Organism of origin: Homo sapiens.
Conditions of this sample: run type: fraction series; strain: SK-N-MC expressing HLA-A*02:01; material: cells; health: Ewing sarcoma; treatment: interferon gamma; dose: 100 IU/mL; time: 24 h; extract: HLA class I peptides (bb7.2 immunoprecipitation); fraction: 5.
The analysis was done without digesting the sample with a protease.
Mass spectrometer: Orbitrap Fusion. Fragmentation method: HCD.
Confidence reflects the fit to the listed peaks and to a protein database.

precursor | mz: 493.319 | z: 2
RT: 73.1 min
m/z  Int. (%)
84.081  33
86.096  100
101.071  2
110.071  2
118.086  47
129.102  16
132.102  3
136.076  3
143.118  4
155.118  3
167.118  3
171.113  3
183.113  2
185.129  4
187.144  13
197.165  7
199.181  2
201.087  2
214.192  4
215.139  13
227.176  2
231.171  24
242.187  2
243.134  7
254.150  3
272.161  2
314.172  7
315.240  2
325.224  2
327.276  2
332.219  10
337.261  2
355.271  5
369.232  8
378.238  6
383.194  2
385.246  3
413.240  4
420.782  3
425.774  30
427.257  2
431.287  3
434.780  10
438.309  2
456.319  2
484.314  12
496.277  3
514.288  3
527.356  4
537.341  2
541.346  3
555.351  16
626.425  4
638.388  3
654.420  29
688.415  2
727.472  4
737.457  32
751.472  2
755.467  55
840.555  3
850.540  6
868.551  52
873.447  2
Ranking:
#1 KILEAVTLV | 99%
Modified residues: none | Elemental formula: C46H84N10O13 | Explained intensity: 89% | Source protein: Protein TASOR 2 (TASOR2, Q5VWN6) | Protein's organism: Homo sapiens | Measured neutral mass: 984.623 Da
Peak annotations: 84.081 [imm. K-NH3] | 86.096 [imm. L/I] | 118.086 [y(1)] | 143.118 [internal-AV-CO] | 171.113 [internal-AV] | 187.144 [internal-TL-CO] | 199.181 [internal-IL-CO] | 201.087 [internal-EA] | 214.192 [a(2)] | 215.139 [internal-TL] | 227.176 [internal-IL] | 231.171 [y(2)] | 242.187 [b(2)] | 243.134 [internal-LE] | 254.150 [internal-AVT-H2O] | 272.161 [internal-AVT] | 314.172 [internal-LEA] | 327.276 [a(3)] | 332.219 [y(3)] | 337.261 [b(3)-H2O] | 355.271 [b(3)] | 369.232 [b(7)-H2O++] | 378.238 [b(7)++] | 385.246 [internal-AVTL] | 413.240 [internal-LEAV] | 425.774 [b(8)-H2O++] | 427.257 [internal-ILEA] | 431.287 [y(4)] | 434.780 [b(8)++] | 456.319 [a(4)] | 484.314 [b(4)] | 527.356 [a(5)] | 537.341 [b(5)-H2O] | 555.351 [b(5)] | 626.425 [a(6)] | 654.420 [b(6)] | 727.472 [a(7)] | 737.457 [b(7)-H2O] | 755.467 [b(7)] | 840.555 [a(8)] | 850.540 [b(8)-H2O] | 868.551 [b(8)]